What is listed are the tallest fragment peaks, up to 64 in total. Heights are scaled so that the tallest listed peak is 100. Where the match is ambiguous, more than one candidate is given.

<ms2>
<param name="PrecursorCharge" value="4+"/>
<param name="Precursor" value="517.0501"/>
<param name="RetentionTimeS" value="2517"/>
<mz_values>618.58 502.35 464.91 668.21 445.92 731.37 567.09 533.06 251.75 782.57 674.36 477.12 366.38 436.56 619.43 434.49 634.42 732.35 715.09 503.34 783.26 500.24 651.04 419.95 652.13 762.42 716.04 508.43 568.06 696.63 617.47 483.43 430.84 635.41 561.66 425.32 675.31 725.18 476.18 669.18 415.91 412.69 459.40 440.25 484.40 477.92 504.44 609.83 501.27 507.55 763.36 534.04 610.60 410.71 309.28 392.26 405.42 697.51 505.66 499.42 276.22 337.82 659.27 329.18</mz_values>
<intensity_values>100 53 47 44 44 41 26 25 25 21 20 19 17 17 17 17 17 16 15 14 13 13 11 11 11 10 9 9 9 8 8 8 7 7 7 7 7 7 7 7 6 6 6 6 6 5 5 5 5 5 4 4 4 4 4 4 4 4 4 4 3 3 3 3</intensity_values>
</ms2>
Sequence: ARGVNKVILIGNVGGDPETR (secure)
PTMs: none; Precursor error: +13.2 ppm; Explained intensity: 58%; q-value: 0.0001; Order not shown by the fragments: A1-I8, G11-N12, P17-E18, T19-R20
Annotated peaks: 251.75 (y4²⁺), 276.22 (y2), 366.38 (y7²⁺ or b4-H2O), 419.95 (b8²⁺), 445.92 (b13³⁺), 464.91 (b14³⁺), 502.35 (y4), 503.34 (y4 iso1), 533.06 (b10²⁺), 617.47 (y5), 618.58 (b12²⁺), 668.21 (b13²⁺), 674.36 (y6), 675.31 (y6 iso1), 696.63 (b14²⁺), 731.37 (y7), 732.35 (y7 iso1), 782.57 (b16²⁺)

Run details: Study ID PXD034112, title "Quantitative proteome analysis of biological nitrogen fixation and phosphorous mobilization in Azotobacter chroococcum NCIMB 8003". Digestion enzyme: trypsin. Instrument used: Orbitrap Fusion. Fragmentation used: CID. Fragments were measured at unit resolution, so match them within 0.5 m/z.